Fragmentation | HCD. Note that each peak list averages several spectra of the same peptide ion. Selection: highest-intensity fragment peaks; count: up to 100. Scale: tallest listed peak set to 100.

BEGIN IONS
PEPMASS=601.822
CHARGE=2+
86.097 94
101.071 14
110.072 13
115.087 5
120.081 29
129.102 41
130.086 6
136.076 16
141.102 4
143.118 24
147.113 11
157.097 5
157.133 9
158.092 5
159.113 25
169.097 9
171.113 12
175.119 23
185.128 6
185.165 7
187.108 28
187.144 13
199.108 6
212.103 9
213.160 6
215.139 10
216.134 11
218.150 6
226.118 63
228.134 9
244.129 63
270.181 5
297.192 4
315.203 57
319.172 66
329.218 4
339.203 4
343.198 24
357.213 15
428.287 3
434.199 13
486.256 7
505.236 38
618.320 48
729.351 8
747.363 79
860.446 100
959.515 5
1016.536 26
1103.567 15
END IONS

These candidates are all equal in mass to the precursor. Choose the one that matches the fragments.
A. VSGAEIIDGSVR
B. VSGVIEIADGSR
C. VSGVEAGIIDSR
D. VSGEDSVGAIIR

B. Count of matched b and y ions: 6 for A, 13 for B, 8 for C and 6 for D.

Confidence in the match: 99%
Fragment annotation: 86.10 = imm L/I; 129.10 = int. GV-CO; 157.10 = int. GV; 157.13 = int. IA-CO; 158.09 = y1-NH3; 159.11 = a2; 169.10 = b2-H2O; 175.12 = y1; 185.13 = int. IA; 185.17 = int. VI-CO; 187.11 = b2; 213.16 = int. VI; 216.13 = a3; 226.12 = b3-H2O; 244.13 = b3; 270.18 = int. GVI; 315.20 = a4; 319.17 = y3; 343.20 = b4; 357.21 = int. SGVI; 434.20 = y4; 505.24 = y5; 618.32 = y6; 729.35 = y7-H2O; 747.36 = y7; 860.45 = y8; 959.52 = y9; 1016.54 = y10; 1103.57 = y11